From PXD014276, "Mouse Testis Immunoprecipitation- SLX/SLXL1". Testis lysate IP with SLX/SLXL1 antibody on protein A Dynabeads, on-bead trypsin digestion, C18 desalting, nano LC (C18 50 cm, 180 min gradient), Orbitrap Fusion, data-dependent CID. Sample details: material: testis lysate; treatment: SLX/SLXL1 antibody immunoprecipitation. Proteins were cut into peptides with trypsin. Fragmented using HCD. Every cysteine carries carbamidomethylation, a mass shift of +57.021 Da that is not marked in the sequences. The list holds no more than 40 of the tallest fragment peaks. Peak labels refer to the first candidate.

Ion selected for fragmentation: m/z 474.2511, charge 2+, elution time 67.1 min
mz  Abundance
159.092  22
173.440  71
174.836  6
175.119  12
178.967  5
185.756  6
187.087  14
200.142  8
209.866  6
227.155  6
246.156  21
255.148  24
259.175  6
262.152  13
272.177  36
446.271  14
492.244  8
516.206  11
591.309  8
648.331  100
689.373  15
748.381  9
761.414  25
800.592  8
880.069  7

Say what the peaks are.
mz,ion
159.09,imm W
175.12,y1
262.15,y2
272.18,a2
492.24,y4
591.31,y5
648.33,y6
761.41,y7

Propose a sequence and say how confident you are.
WIGVTESR (99%)

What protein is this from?
Reproductive homeobox 8 (Rhox8, Q6VSS7), residues 296 to 303.

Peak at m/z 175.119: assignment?
The peak at m/z 175.119 is assigned to y1, which represents the last residue (R), charge 1+.